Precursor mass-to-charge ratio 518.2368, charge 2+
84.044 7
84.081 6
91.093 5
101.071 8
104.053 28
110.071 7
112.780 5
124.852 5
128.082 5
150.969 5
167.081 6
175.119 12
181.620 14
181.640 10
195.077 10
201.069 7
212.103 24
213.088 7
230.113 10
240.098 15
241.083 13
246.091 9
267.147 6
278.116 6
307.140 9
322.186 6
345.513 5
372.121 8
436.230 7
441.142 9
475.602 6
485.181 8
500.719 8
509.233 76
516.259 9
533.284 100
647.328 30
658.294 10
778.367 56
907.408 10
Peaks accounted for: 175.12 (y(1) +R), 322.19 (y(2) +F), 436.23 (y(3) +N), 533.28 (y(4) +P), 267.15 (y(4) 2+), 647.33 (y(5) +N), 778.37 (y(6) +M), 907.41 (y(7) +E), 516.26 (y(4)-NH3), 240.10 (b(2)-H2O), 241.08 (b(2)-NH3), 372.12 (b(3)-NH3), 485.18 (b(4)-H2O), 101.07 (a(1)), 230.11 (a(2)), 509.23 (p-H2O 2+), 212.10 (int(NP)), 246.09 (int(MN)), 84.04 (imm E-H2O), 104.05 (imm M)
Proposed peptides:
1) QEMNPNFR: 99%
Elemental formula: C43H66N14O14S
Precursor mass error: -1.3 ppm
Protein's organism: Arabidopsis thaliana
Precursor neutral mass: 1034.459 Da

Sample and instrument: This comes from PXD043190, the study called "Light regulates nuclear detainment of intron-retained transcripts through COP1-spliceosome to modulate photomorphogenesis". Organism of origin: Arabidopsis thaliana. Experimental condition: genotype: DCS1 overexpression (YFP tag); treatment: immunoprecipitation bait DCS1 (YFP tag). Digestion: trypsin. MS2 spectra: HCD, acquired on Orbitrap Fusion.